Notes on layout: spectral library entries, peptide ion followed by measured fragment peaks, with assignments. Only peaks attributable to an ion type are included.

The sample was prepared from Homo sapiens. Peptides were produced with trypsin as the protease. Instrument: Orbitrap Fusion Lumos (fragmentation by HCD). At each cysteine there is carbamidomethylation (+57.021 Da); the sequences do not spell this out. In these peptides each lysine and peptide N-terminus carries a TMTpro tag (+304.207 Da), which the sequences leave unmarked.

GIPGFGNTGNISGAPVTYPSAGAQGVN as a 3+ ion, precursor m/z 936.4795
120.081 5 imm(F)
136.076 7 imm(Y)
216.098 4 internal-SGA
238.118 5 internal-PSA-H2O
256.129 4 internal-PSA
273.119 6 internal-GNT
280.165 18 internal-PVT-H2O
285.155 7 internal-GNI
298.176 10 internal-PVT
305.214 9 intact tag
313.151 5 internal-SGAP
356.193 3 internal-AQGV
362.236 22 b1
384.187 8 internal-PSAGA
417.209 7 y4
447.325 21 a2
473.215 4 internal-PGFGN
475.320 100 b2
512.246 15 internal-PSAGAQ
574.262 4 internal-PGFGNT
629.395 15 b4
748.467 4 a5
776.463 20 b5
783.365 7 y9-NH3
800.388 27 y9
833.485 16 b6
947.527 16 b7
963.456 4 y10
964.458 5 y10 iso1
1048.576 7 b8
1219.638 12 b10
1220.642 18 b10 iso1
1332.727 4 b11
1333.722 4 b11 iso1
1547.816 5 b14
Conf.: 99%

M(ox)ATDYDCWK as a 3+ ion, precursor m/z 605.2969
136.076 25 imm(Y)
159.092 31 imm(W)
199.072 3 internal-TD-H2O
217.082 4 internal-TD
248.070 1 internal-DC-CO
251.103 8 internal-DY-CO
276.065 3 internal-DC
279.098 6 internal-DY
305.215 10 intact tag
310.690 10 y2-NH3++
394.125 2 internal-DYD
399.219 2 y3++
451.321 100 y1
452.250 14 b1
459.289 3 b2-CH4SO
495.292 2 a2
523.287 10 b2
560.337 3 b3-CH4SO
624.335 8 b3
637.400 31 y2
675.364 16 b4-CH4SO
721.350 1 b4-H2O
739.362 29 b4
797.430 9 y3
838.427 2 b5-CH4SO
874.428 2 a5
902.425 5 b5
912.458 4 y4
953.453 11 b6-CH4SO
1017.452 12 b6
1113.483 2 b7-CH4SO
1149.486 2 a7
1177.481 3 b7
Conf.: 99%

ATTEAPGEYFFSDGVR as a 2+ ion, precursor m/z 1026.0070
136.076 10 imm(Y)
175.118 17 y1
305.213 17 intact tag
331.208 100 y3
348.256 14 a1
376.250 36 b1
477.297 19 b2
679.392 13 a4
707.387 23 b4
750.431 9 a5
778.422 41 b5
827.402 12 y7
990.464 13 y8
1061.541 9 b8
1224.599 11 b9
1273.576 47 y11
1344.613 34 y12
1574.700 17 y14
1675.746 25 y15
Conf.: 99%

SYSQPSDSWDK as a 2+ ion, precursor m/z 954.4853
305.214 24 intact tag
364.250 8 a1
392.247 40 b1
451.320 72 y1
527.317 12 a2
555.311 20 b2
566.346 23 y2
614.347 10 a3
624.330 8 b3-H2O
642.342 45 b3
742.408 25 a4
752.386 14 b4-H2O
752.431 10 y3
770.401 83 b4
839.458 45 y4
945.981 26 parent-NH3++
1041.516 11 y6
1069.513 30 b7
1138.568 89 y7
1139.573 100 y7 iso1
1353.668 9 y9
1457.651 14 b10
Conf.: 99%

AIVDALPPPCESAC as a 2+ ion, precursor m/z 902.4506
179.048 22 y1
250.085 11 y2
305.214 4 intact tag
337.117 4 y3
348.257 7 a1
355.143 7 internal-PPC
376.252 45 b1
387.133 10 internal-PCE
452.195 7 internal-PPPC
461.341 9 a2
474.165 8 internal-PCES
484.186 14 internal-PPCE
489.336 41 b2
571.217 5 internal-PPCES
581.238 16 internal-PPPCE
588.405 23 b3
668.270 4 internal-PPPCES
703.431 74 b4
723.241 6 y6
746.474 8 a5
774.468 100 b5
820.295 22 y7
859.555 15 a6
860.561 15 a6 iso1
887.552 82 b6
917.348 29 y8
Conf.: 99%

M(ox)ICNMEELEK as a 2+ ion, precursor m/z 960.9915
305.214 9 intact tag
451.320 22 y1
452.249 9 b1
501.336 4 b2-CH4SO
537.339 2 a2
565.333 4 b2
580.362 10 y2
661.366 3 b3-CH4SO
693.446 8 y3
725.365 2 b3
775.409 5 b4-CH4SO
804.480 2 y4-H2O
822.489 9 y4
839.406 2 b4
906.449 5 b5-CH4SO
928.991 100 parent-CH4SO++
933.522 1 y5-H2O
951.530 7 y5
951.985 3 parent-H2O++
952.473 3 parent-NH3++
970.447 3 b5
1035.492 9 b6-CH4SO
1082.570 5 y6
1099.492 3 b6
1164.533 11 b7-CH4SO
1179.580 2 y7-NH3
1196.613 4 y7
1228.530 5 b7
1277.618 7 b8-CH4SO
1339.618 2 y8-NH3
1341.613 4 b8
1356.644 10 y8
1406.661 10 b9-CH4SO
1452.696 1 y9-NH3
1469.726 6 y9
1470.658 3 b9
Conf.: 99%